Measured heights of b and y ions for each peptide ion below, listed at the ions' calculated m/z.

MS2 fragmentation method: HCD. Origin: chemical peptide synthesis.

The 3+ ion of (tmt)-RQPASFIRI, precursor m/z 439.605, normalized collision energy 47
-----
132.102 | 7 <y1>
193.639 | 75 <b1(2+)>
257.669 | 24 <b2(2+)>
288.203 | 51 <y2>
306.195 | 13 <b3(2+)>
341.714 | 28 <b4(2+)>
385.230 | 68 <b5(2+)>
386.271 | 100 <b1>
401.287 | 15 <y3>
402.242 | 14 <y7(2+)>
458.764 | 17 <b6(2+)>
514.330 | 4 <b2>
548.355 | 10 <y4>
635.388 | 21 <y5>
682.420 | 1 <b4>
706.425 | 11 <y6>
769.452 | 11 <b5>
803.477 | 10 <y7>
916.520 | 4 <b6>
-----

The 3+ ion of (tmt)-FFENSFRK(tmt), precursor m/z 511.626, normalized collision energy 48
-----
266.692 | 3 <y2(2+)>
340.226 | 3 <y3(2+)>
376.276 | 78 <y1>
377.239 | 100 <b1>
383.742 | 2 <y4(2+)>
440.764 | 9 <y5(2+)>
505.285 | 4 <y6(2+)>
524.307 | 57 <b2>
578.819 | 4 <y7(2+)>
579.301 | 3 <b7(2+)>
653.350 | 43 <b3>
767.393 | 20 <b4>
854.425 | 7 <b5>
880.520 | 2 <y5>
1001.493 | 7 <b6>
1009.563 | 1 <y6>
1156.631 | 2 <y7>
-----

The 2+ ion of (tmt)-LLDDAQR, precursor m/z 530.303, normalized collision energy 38
-----
175.119 | 53 <y1>
303.178 | 4 <y2>
343.254 | 27 <b1>
374.215 | 100 <y3>
456.338 | 16 <b2>
489.242 | 51 <y4>
571.365 | 41 <b3>
604.269 | 10 <y5>
686.392 | 98 <b4>
717.353 | 19 <y6>
757.429 | 27 <b5>
885.488 | 16 <b6>
-----

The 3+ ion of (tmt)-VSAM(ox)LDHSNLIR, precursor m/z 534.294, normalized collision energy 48
-----
175.119 | 62 <y1>
288.203 | 13 <y2>
329.239 | 38 <b1>
370.214 | 8 <y6(2+)>
401.287 | 8 <y3>
416.271 | 77 <b2>
487.308 | 100 <b3>
515.330 | 21 <y4>
602.362 | 54 <y5>
634.343 | 10 <b4>
739.421 | 23 <y6>
854.448 | 5 <y7>
862.454 | 3 <b6>
-----

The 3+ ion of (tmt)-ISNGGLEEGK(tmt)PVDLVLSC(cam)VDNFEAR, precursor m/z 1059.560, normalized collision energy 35
-----
175.119 | 31 <y1>
246.156 | 48 <y2>
343.254 | 47 <b1>
375.199 | 5 <y3>
430.286 | 17 <b2>
522.267 | 7 <y4>
544.329 | 18 <b3>
601.351 | 8 <b4>
636.310 | 100 <y5>
658.372 | 17 <b5>
722.414 | 77 <b10(2+)>
751.337 | 11 <y6>
770.940 | 5 <b11(2+)>
771.456 | 18 <b6>
820.475 | 14 <b12(2+)>
850.405 | 7 <y7>
877.988 | 95 <b13(2+)>
900.499 | 25 <b7>
934.530 | 23 <b14(2+)>
984.064 | 25 <b15(2+)>
1010.436 | 12 <y8>
1029.541 | 26 <b8>
1040.606 | 12 <b16(2+)>
1074.570 | 13 <y17(2+)>
1084.122 | 5 <b17(2+)>
1086.563 | 9 <b9>
1097.468 | 32 <y9>
1139.091 | 4 <y18(2+)>
1164.138 | 2 <b18(2+)>
1203.612 | 2 <y19(2+)>
1210.552 | 33 <y10>
1260.154 | 1 <y20(2+)>
1271.185 | 8 <b20(2+)>
1309.620 | 18 <y11>
1317.176 | 3 <y22(2+)>
1374.197 | 1 <y23(2+)>
1417.713 | 7 <y24(2+)>
1422.705 | 52 <y12>
1443.821 | 7 <b10>
1466.262 | 3 <b23(2+)>
1501.781 | 9 <b24(2+)>
1537.732 | 15 <y13>
1636.800 | 3 <y14>
1733.853 | 38 <y15>
-----

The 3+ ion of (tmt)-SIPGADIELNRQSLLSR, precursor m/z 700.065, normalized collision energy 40
-----
175.119 | 57 <y1>
262.151 | 13 <y2>
317.202 | 84 <b1>
375.235 | 9 <y3>
430.286 | 81 <b2>
487.281 | 3 <y8(2+)>
488.319 | 6 <y4>
543.823 | 30 <y9(2+)>
575.351 | 15 <y5>
584.361 | 21 <b4>
608.344 | 6 <y10(2+)>
655.398 | 10 <b5>
664.886 | 100 <y11(2+)>
698.393 | 5 <b11(2+)>
703.410 | 23 <y6>
722.399 | 4 <y12(2+)>
757.918 | 2 <y13(2+)>
762.423 | 2 <b12(2+)>
770.425 | 92 <b6>
786.429 | 10 <y14(2+)>
805.939 | 14 <b13(2+)>
834.955 | 72 <y15(2+)>
862.481 | 11 <b14(2+)>
883.509 | 15 <b7>
891.497 | 10 <y16(2+)>
919.023 | 5 <b15(2+)>
962.539 | 13 <b16(2+)>
973.554 | 4 <y8>
1012.551 | 20 <b8>
1086.638 | 2 <y9>
1125.635 | 3 <b9>
1239.678 | 4 <b10>
-----

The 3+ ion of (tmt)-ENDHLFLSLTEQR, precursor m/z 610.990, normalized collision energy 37
-----
175.119 | 11 <y1>
303.178 | 20 <y2>
359.213 | 3 <b1>
363.174 | 100 <b4(2+)>
419.716 | 34 <b5(2+)>
432.220 | 3 <y3>
473.256 | 5 <b2>
493.251 | 12 <b6(2+)>
533.268 | 11 <y4>
549.793 | 3 <b7(2+)>
588.283 | 96 <b3>
593.309 | 1 <b8(2+)>
646.352 | 11 <y5>
725.342 | 45 <b4>
733.384 | 43 <y6>
838.426 | 4 <b5>
846.468 | 36 <y7>
985.494 | 1 <b6>
993.536 | 42 <y8>
1106.620 | 8 <y9>
-----

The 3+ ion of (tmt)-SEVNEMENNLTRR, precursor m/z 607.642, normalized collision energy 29
-----
166.114 | 2 <y2(2+)>
175.119 | 72 <y1>
216.638 | 2 <y3(2+)>
273.180 | 4 <y4(2+)>
317.202 | 10 <b1>
330.201 | 7 <y5(2+)>
331.220 | 2 <y2>
387.222 | 46 <y6(2+)>
432.268 | 5 <y3>
446.245 | 61 <b2>
451.744 | 4 <y7(2+)>
517.264 | 40 <y8(2+)>
545.313 | 48 <b3>
581.785 | 4 <y9(2+)>
638.807 | 6 <y10(2+)>
659.356 | 72 <b4>
688.341 | 19 <y11(2+)>
752.862 | 6 <y12(2+)>
773.438 | 14 <y6>
788.399 | 100 <b5>
823.904 | 33 <b12(2+)>
919.439 | 25 <b6>
1033.521 | 2 <y8>
1048.482 | 17 <b7>
1162.525 | 8 <b8>
1276.568 | 5 <b9>
1389.652 | 1 <b10>
1490.699 | 3 <b11>
-----

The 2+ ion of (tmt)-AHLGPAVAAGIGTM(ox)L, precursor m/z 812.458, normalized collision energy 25
-----
279.137 | 43 <y2>
301.207 | 3 <b1>
380.185 | 18 <y3>
437.206 | 28 <y4>
438.266 | 27 <b2>
473.787 | 20 <b8(2+)>
509.306 | 22 <b9(2+)>
537.817 | 100 <b10(2+)>
550.291 | 12 <y5>
551.350 | 17 <b3>
594.359 | 33 <b11(2+)>
607.312 | 20 <y6>
608.372 | 11 <b4>
622.869 | 31 <b12(2+)>
673.393 | 29 <b13(2+)>
678.349 | 13 <y7>
746.911 | 24 <b14(2+)>
749.386 | 9 <y8>
776.462 | 9 <b6>
848.455 | 1 <y9>
875.530 | 27 <b7>
946.567 | 25 <b8>
1017.604 | 28 <b9>
1073.566 | 2 <y12>
1074.626 | 19 <b10>
1187.710 | 32 <b11>
1244.731 | 10 <b12>
1345.779 | 5 <b13>
-----

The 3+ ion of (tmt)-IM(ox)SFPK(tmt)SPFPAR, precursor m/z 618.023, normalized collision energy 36
-----
175.119 | 100 <y1>
246.156 | 1 <y2>
343.209 | 19 <y3>
343.254 | 48 <b1>
490.290 | 9 <b2>
564.840 | 45 <y8(2+)>
577.322 | 11 <b3>
587.330 | 34 <y5>
589.854 | 12 <b6(2+)>
633.370 | 15 <b7(2+)>
638.374 | 36 <y9(2+)>
674.362 | 18 <y6>
681.896 | 27 <b8(2+)>
755.431 | 32 <b9(2+)>
839.476 | 14 <b11(2+)>
1031.620 | 4 <y7>
1128.673 | 21 <y8>
1362.773 | 2 <y10>
-----

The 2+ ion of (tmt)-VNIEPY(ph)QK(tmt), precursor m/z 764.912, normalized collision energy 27
-----
329.239 | 43 <b1>
376.276 | 21 <y1>
443.282 | 30 <b2>
504.334 | 5 <y2>
556.366 | 40 <b3>
685.408 | 100 <b4>
844.417 | 73 <y4>
973.459 | 6 <y5>
1086.543 | 4 <y6>
1200.586 | 7 <y7>
-----

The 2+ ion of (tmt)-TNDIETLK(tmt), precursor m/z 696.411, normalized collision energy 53
-----
331.218 | 27 <b1>
376.276 | 27 <y1>
445.261 | 17 <b2>
489.360 | 6 <y2>
560.288 | 100 <b3>
590.407 | 4 <y3>
673.372 | 7 <b4>
802.414 | 6 <b5>
-----